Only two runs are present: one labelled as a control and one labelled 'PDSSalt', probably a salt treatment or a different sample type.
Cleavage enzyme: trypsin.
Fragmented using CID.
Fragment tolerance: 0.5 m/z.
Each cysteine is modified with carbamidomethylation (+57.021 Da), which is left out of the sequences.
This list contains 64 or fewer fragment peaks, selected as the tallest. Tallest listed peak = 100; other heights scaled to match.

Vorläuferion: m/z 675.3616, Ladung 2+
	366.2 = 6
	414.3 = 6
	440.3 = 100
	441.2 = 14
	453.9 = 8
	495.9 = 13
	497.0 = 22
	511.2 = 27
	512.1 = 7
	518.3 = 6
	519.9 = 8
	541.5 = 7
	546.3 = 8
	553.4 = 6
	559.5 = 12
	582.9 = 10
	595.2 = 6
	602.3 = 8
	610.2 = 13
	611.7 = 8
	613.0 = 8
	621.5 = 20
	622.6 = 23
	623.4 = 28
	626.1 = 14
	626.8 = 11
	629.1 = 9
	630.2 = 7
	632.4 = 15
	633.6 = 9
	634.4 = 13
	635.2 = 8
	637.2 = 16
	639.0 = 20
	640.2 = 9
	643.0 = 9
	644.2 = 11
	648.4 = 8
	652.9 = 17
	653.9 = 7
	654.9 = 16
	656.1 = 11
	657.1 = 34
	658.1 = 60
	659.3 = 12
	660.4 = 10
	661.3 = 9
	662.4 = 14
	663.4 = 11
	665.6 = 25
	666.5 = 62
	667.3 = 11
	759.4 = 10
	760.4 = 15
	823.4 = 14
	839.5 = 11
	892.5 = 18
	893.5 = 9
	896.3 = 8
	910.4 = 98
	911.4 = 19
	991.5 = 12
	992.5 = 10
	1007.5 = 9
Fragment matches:
y(4) 440.3
y(4)+i 441.2
y(5) 511.2
y(5)+i 512.1
y(6) 610.2
p-H2O^2 666.5
y(9) 823.4
b(10) 839.5
b(11) 910.4
b(11)+i 911.4
y(11) 991.5
y(11)+i 992.5
b(12) 1007.5
Best hit: TADAPAAAAVAPPAR, 0.90
Mods: none | Formula: C58H96N18O19 | Calculated monoisotopic mass: 1348.7099 Da | Matched intensity: 37% | Neutral mass: 1348.709 Da | Order taken from the database: T1-A4, P5-A6, P13-R15